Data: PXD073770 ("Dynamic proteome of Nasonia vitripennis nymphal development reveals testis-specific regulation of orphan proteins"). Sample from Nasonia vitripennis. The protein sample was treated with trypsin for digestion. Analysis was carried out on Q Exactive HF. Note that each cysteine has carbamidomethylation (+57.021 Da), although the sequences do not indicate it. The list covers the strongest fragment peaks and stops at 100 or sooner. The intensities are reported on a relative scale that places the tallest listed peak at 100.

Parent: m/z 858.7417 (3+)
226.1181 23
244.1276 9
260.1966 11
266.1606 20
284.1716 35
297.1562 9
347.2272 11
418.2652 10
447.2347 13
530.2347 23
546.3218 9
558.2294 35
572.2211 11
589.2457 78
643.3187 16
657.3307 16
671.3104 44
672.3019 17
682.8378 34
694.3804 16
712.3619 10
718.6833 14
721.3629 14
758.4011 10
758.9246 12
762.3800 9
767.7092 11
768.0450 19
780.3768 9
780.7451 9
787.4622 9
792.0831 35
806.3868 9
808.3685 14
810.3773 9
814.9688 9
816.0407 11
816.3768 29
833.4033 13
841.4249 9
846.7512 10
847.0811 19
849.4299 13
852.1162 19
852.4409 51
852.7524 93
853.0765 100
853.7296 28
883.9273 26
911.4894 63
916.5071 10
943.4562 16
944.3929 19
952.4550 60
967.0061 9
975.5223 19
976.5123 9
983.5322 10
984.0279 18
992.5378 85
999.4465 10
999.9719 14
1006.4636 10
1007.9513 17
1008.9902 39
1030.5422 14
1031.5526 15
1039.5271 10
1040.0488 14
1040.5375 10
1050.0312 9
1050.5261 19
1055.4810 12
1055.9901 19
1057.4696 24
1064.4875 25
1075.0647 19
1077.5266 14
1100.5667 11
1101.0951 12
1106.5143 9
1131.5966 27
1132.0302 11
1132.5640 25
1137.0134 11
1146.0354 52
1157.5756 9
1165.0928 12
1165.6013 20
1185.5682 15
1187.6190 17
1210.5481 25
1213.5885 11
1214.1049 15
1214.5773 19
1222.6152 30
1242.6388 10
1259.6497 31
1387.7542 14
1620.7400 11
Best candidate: ASDFHLHTSVDNGREFGGSIYHK (0.90)
Molecular formula: C113H164N34O36; Precursor mass error: -0.6 ppm; Protein match: Voltage-dependent anion-selective channel protein 3 (100120516, A0A7M7GKF6); Observed mass: 2573.203 Da
Assignments: 266.1606 -> y2-H2O; 284.1716 -> y2; 447.2347 -> y3; 530.2347 -> a5; 558.2294 -> b5; 643.3187 -> a6; 671.3104 -> b6; 682.8378 -> y12++; 767.7092 -> y20+++; 768.0450 -> y20+++ M+1; 780.3768 -> a7; 808.3685 -> b7; 833.4033 -> y15++; 883.9273 -> y16++; 943.4562 -> y17-H2O++; 952.4550 -> y17++; 999.4465 -> b19-NH3++; 1007.9513 -> b19++; 1008.9902 -> y18++; 1055.4810 -> b20-H2O++; 1055.9901 -> b20-NH3++; 1064.4875 -> b20++; 1077.5266 -> y19++; 1137.0134 -> b21-H2O++; 1146.0354 -> b21++; 1210.5481 -> b11